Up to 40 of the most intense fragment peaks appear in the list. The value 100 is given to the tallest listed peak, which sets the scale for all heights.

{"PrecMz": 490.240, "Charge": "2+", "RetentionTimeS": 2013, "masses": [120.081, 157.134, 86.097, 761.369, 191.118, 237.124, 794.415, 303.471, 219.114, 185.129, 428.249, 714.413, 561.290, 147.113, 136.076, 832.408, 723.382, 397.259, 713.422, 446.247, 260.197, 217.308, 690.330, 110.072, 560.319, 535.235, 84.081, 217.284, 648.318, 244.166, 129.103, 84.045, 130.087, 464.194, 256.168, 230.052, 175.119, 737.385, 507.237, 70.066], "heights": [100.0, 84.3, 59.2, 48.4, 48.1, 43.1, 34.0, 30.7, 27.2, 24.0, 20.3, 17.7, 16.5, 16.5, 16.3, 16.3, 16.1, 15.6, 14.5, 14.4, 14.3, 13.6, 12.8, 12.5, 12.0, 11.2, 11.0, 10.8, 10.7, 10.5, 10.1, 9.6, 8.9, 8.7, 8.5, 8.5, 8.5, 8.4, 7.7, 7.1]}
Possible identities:
#1 FAAEADDLK [firm]
Modifications: none; Protein's organism: Drosophila melanogaster; Neutral mass: 978.465 Da; Order not shown by the fragments: A5-D7
Fragment ions: 84.045 = E-H2O immonium; 84.081 = K-NH3 immonium; 86.097 = L/I immonium; 120.081 = F immonium; 129.103 = y1-H2O; 130.087 = y1-NH3; 147.113 = y1; 191.118 = a2; 219.114 = b2; 260.197 = y2; 561.290 = y5; 690.330 = y6; 761.369 = y7; 832.408 = y8

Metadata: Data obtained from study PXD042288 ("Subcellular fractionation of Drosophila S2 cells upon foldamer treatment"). Source species: Drosophila melanogaster. Recorded for this sample: material: cultured cells; medium: Schneider's Drosophila medium; time: 48 h. The sample was digested using trypsin. Mass spectrometer Q Exactive HF, fragmentation HCD.